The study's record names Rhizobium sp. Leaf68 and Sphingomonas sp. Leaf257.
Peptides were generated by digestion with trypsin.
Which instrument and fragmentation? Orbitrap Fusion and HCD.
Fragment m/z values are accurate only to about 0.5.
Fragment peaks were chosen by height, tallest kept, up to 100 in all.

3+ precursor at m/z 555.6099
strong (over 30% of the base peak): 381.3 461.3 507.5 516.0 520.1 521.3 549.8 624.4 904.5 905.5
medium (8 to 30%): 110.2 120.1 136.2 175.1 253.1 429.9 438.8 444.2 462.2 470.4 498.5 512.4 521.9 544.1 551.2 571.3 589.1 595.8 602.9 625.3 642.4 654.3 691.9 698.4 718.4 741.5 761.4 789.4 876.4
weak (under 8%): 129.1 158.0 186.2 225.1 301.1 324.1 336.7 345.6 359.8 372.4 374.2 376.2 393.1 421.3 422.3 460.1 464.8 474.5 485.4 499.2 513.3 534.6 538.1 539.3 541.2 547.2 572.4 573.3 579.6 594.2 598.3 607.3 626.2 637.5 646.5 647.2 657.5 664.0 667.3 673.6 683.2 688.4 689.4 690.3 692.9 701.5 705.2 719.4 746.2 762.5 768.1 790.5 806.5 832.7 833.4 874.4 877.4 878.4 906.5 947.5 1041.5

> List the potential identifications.
1. IRAETFADHYSQAR | 99%

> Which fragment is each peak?
Imm-H = 110.2 | Imm-F = 120.1 | Imm-Y = 136.2 | y1 = 175.1 | b2-NH3 = 253.1 | y3 = 374.2 | y6^2 = 381.3 | y7-H2O^2 = 429.9 | y7^2 = 438.8 | y4 = 461.3 | y4 M+1 = 462.2 | b4 = 470.4 | b9^2 = 521.3 | precursor-H2O^3 = 549.8 | b5 = 571.3 | b5 M+1 = 572.4 | y10^2 = 598.3 | b10^2 = 602.9 | y5 = 624.4 | y5 M+1 = 625.3 | y12^2 = 698.4 | b6 = 718.4 | b6 M+1 = 719.4 | y6 = 761.4 | y6 M+1 = 762.5 | b7 = 789.4 | b7 M+1 = 790.5 | y7 = 876.4 | y7 M+1 = 877.4 | b8 = 904.5 | b8 M+1 = 905.5 | y8 = 947.5 | b9 = 1041.5

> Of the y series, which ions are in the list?
y1, y3, y4, y5, y6, y7, y8, y10 and y12.

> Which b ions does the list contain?
b4, b5, b6, b7, b8, b9 and b10.